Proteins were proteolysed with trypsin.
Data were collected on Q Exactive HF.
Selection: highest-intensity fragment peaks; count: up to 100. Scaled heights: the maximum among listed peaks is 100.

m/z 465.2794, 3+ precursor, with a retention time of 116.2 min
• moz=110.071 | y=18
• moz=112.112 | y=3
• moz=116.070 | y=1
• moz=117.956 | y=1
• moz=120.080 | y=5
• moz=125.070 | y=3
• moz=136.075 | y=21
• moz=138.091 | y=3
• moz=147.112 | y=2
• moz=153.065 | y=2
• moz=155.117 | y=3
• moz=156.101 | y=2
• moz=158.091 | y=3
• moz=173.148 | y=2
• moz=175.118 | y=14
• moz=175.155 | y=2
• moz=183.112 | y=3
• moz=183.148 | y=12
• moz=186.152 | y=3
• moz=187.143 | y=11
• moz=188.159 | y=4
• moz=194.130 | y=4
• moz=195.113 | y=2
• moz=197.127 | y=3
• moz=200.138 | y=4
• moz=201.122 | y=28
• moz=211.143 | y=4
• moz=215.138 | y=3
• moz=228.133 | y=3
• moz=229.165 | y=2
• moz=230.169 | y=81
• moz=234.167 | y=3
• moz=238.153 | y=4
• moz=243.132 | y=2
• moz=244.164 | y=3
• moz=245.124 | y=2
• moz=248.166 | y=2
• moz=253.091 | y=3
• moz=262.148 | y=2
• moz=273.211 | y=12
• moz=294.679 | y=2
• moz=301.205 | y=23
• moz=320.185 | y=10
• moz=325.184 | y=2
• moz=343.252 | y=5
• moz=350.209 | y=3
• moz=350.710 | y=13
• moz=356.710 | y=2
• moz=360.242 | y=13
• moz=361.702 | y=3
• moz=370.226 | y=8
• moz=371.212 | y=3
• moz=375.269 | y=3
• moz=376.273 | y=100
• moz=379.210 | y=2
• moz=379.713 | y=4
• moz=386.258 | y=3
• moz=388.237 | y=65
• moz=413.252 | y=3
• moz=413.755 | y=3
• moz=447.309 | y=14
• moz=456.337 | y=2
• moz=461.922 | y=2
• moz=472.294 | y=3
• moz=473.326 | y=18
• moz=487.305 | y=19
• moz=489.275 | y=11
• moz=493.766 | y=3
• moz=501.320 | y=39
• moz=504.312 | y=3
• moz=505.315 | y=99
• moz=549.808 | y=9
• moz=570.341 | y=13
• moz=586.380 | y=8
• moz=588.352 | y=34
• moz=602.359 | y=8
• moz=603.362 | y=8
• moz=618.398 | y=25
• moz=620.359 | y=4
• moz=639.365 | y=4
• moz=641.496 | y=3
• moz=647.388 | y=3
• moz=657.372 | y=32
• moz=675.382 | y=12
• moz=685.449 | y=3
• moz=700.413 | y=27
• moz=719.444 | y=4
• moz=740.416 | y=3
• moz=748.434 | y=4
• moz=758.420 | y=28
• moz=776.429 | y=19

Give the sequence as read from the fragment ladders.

Precursor: m/z 465.2794; charge: 3+; neutral mass: 1392.816 Da.

y ions in order from the C-terminus, measured from water plus a proton (19.018):
y1 376.273: +357.255 = K(+229.16)
y2 505.315: +129.042 = E
y3 618.398: +113.083 = L/I
y4 719.444: +101.046 = T
Gap from the last y ion to MH+: 674.38 = an unassigned stretch

b ladder as read from the N-terminus, with a proton (1.007) as the base:
b1 301.205: +300.198 = A with the terminal +229.16
b2 388.237: +87.032 = S
b3 501.320: +113.083 = L/I
b4 588.352: +87.032 = S
b5 675.382: +87.030 = S
b6 776.429: +101.047 = T
Subtracting water and the last b ion from MH+: 599.38 = an unassigned stretch

matched_peptide = [TMT6plex]-ASLSSTLEK[TMT6plex]; calculated_mass = 1392.823 Da. The steps do not tell L from I, so the letters chosen there are not shown by the ladders.

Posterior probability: 99%
Assignments:
  183.112 int. SL-H2O
  187.143 int. TL-CO
  197.127 int. TL-H2O
  201.122 int. SL
  215.138 int. TL
  230.169 intact tag
  243.132 int. LE
  273.211 a1+
  301.205 b1+
  360.242 a2+
  370.226 b2-H2O+
  376.273 y1+
  388.237 b2+
  473.326 a3+
  487.305 y2-H2O+
  501.320 b3+
  505.315 y2+
  570.341 b4-H2O+
  588.352 b4+
  618.398 y3+
  647.388 a5+
  657.372 b5-H2O+
  675.382 b5+
  719.444 y4+
  748.434 a6+
  758.420 b6-H2O+
  776.429 b6+